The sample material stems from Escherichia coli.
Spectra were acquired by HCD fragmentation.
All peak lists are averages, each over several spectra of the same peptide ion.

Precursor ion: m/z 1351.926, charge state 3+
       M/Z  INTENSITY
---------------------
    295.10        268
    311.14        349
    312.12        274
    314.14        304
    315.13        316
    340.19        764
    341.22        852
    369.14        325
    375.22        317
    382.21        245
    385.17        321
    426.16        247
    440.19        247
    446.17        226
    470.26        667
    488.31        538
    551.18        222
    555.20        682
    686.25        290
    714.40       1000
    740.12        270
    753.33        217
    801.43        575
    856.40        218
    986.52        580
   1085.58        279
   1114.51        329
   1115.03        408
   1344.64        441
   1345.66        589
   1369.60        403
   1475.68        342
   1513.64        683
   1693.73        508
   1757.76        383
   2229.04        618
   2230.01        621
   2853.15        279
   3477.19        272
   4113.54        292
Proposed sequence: LVQEAGADMIEC[Carbamidomethyl]N[Deamidated]FSC[Carbamidomethyl]PQMTSHAMGSDVGQSPELVEK (confidence 0.90)
PTMs: carbamidomethylation on C12, deamidation on N13 and carbamidomethylation on C16
Taxon: Escherichia coli
Stretches of unproven order: L1-Q3, A5-I10, E11-C16, P17-A23, G25-D27, G29-Q30, P32-E33, V35-K37
Peak annotations: [(375.22, "y3"), (488.31, "y4"), (714.40, "y6"), (801.43, "y7"), (986.52, "y9"), (1085.58, "y10"), (1344.64, "y13"), (1475.68, "y14"), (1114.51, "y21^2"), (1513.64, "y27^2"), (341.22, "b3"), (470.26, "b4"), (314.14, "internal-SPE"), (315.13, "internal-AGAD"), (340.19, "internal-PEL"), (1345.66, "y13 M+1")]